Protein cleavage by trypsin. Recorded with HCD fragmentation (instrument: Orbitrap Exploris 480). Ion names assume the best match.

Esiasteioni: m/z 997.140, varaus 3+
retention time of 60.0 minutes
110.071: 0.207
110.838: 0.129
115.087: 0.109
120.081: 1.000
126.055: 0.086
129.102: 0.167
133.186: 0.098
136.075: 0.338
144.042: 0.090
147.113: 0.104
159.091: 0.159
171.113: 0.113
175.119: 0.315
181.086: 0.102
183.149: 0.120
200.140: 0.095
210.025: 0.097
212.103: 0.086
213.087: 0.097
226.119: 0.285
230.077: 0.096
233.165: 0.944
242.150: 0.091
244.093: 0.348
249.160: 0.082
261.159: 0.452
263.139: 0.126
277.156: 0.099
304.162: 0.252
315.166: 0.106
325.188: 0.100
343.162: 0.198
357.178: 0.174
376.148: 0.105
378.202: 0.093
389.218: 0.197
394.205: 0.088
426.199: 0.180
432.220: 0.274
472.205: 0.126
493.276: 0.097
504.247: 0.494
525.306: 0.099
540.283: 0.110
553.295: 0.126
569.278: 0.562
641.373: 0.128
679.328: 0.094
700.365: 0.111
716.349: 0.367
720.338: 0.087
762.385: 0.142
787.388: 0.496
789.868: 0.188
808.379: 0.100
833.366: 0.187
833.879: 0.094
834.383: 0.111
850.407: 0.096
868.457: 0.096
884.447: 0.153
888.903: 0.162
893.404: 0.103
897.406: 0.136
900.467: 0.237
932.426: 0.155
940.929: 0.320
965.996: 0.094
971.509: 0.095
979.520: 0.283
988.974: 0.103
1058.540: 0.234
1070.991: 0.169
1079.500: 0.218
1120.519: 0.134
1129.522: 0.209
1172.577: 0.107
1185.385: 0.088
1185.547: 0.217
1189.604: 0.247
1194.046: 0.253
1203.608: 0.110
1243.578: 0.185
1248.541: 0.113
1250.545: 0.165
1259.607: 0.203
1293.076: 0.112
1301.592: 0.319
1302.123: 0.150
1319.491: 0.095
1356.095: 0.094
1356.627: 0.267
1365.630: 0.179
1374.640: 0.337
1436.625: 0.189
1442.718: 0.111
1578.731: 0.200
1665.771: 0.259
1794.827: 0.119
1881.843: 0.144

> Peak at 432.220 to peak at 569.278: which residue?
The interval measures 137.058 and matches histidine (H), residue mass 137.059.

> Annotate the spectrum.
120.081 (imm(F)), 233.165 (a2), 569.278 (y4), 787.388 (y6), 504.247 (b4), 261.159 (b2), 716.349 (y5), 244.093 (int(QD)), 136.075 (imm(Y)), 1374.640 (y12), 940.929 (y17²⁺), 175.119 (y1), 432.220 (y3), 1356.627 (y12-H2O), 1665.771 (y15), 1194.046 (y21²⁺), 304.162 (y2), 900.467 (y7), 1058.540 (y9), 1185.547 (y21-NH3²⁺), 1129.522 (y20²⁺), 110.071 (imm(H)), 1259.607 (y11), 1578.731 (y14), 343.162 (int(QDV)), 389.218 (b3), 789.868 (y14²⁺), 1243.578 (y22²⁺), 357.178 (int(IQD)), 888.903 (y16-NH3²⁺), 932.426 (y17-NH3²⁺), 897.406 (y16²⁺), 1120.519 (y20-H2O²⁺), 472.205 (int(QDVE)), 1172.577 (y10), 277.156 (int(YL)), 971.509 (y8), 378.202 (int(TYL)), 242.150 (int(IQ)), 249.160 (int(YL-CO))

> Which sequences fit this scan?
{"FIQDVETYLSQSGFDSNSALAFHQER": "99%"}